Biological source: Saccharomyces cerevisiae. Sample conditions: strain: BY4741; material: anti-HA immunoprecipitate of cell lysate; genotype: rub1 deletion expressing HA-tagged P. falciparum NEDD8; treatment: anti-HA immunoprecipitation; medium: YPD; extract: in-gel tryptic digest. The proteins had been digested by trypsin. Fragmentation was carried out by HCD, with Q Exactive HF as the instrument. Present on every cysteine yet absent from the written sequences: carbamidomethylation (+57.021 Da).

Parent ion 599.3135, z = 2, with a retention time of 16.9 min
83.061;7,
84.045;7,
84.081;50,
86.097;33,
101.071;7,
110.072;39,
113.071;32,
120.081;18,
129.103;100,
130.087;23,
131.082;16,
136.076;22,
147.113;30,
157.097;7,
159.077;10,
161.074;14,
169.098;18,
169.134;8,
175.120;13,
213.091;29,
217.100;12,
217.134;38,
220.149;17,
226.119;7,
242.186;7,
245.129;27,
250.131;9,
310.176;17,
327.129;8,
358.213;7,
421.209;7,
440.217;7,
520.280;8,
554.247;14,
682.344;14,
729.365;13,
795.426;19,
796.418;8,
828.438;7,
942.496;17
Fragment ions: 147.113 y1 +K; 310.176 y2 +Y; 554.247 y4 +DE; 682.344 y5 +K; 795.426 y6 +L; 942.496 y7 +F; 520.280 y8^2 +P; 159.077 b2 +AS; 129.103 y1-18; 130.087 y1-17; 421.209 y3-18; 131.082 a2; 358.213 PFL internal; 84.045 imm. E-18; 84.081 imm. K-17; 86.097 imm. L/I; 120.081 imm. F; 136.076 imm. Y
Best match: ASPFLKDEYK, 0.99
Monoisotopic mass: 1196.6077 Da
Intensity explained: 55%
Bonds covered: 7 of 9
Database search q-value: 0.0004
From protein: Elongation factor 1-gamma 1 (CAM1, P29547)
Location: 197-206
Neutral mass: 1196.612 Da